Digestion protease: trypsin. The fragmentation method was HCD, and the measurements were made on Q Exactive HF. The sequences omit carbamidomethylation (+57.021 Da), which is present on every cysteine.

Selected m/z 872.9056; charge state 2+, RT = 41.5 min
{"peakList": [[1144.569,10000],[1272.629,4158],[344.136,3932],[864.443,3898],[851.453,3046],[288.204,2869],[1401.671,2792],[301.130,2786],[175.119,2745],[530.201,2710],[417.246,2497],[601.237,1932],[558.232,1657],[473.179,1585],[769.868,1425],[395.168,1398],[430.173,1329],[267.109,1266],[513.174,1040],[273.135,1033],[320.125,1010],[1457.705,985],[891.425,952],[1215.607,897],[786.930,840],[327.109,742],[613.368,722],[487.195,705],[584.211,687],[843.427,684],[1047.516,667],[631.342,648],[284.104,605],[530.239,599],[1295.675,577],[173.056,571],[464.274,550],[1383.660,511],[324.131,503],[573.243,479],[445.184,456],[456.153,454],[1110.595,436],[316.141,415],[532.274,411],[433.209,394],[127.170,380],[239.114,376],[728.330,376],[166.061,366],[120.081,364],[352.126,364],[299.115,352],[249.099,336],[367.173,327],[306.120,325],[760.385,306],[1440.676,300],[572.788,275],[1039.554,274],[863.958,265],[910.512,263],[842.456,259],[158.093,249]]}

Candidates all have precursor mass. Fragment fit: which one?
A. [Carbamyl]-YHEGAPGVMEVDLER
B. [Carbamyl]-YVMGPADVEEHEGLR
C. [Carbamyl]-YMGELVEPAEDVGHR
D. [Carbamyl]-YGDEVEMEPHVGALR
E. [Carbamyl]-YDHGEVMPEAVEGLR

A fits best. How many b and y ions match? 17 for A, 3 for B, 2 for C, 3 for D and 3 for E.

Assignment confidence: 0.85
Annotation: y(1)-17 (158.093); y(1) (175.119); internal HE-28 (239.114); internal HE-18 (249.099); internal HE (267.109); internal HEG-18 (306.120); a(2) (316.141); internal HEG (324.131); b(2) (344.136); internal HEGA (395.168); y(3) (417.246); a(3) (445.184); b(3) (473.179); b(4) (530.201); y(4) (532.274); y(10)^2 (572.788); a(5) (573.243); b(5) (601.237); y(5) (631.342); y(6) (760.385); y(14)^2 (769.868); y(7) (891.425); y(9) (1047.516); y(10) (1144.569); y(11) (1215.607); y(12) (1272.629); y(13)-18 (1383.660); y(13) (1401.671)